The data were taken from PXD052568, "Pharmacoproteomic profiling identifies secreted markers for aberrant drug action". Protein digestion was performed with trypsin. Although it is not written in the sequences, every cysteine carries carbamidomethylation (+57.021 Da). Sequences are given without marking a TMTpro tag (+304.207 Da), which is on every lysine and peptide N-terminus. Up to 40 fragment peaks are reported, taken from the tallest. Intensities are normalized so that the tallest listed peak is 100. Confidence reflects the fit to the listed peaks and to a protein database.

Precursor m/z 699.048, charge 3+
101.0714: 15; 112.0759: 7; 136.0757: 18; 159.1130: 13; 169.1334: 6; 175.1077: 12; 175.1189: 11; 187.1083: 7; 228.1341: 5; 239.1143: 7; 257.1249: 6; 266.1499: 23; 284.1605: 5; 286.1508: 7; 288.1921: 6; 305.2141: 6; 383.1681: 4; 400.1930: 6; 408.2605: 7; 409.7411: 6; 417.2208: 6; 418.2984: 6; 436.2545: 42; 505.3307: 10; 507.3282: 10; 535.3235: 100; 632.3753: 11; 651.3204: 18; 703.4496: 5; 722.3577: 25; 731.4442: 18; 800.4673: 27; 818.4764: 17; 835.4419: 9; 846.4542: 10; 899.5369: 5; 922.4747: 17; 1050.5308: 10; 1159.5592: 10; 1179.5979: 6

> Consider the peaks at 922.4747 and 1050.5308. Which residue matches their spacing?
The spacing of 128.0561 matches glutamine (Q), whose residue mass is 128.0586.

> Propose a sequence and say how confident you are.
MVPVSVQQSLAAYNQR [very strong]

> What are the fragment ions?
Imm-Q	101.0714
Imm-Y	136.0757
int VS-CO	159.1130
y1	175.1189
int VS	187.1083
int VQ	228.1341
int QQ	257.1249
int PVS-H2O	266.1499
int PVS	284.1605
y2-NH3	286.1508
intact tag	305.2141
y3-NH3	400.1930
a1	408.2605
y3	417.2208
b1	436.2545
a2	507.3282
b2	535.3235
b3	632.3753
y5	651.3204
a4	703.4496
y6	722.3577
b4	731.4442
b5-H2O	800.4673
b5	818.4764
y7	835.4419
b6-H2O	899.5369
y8	922.4747
y9	1050.5308

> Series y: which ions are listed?
y1, y3, y5, y6, y7, y8 and y9.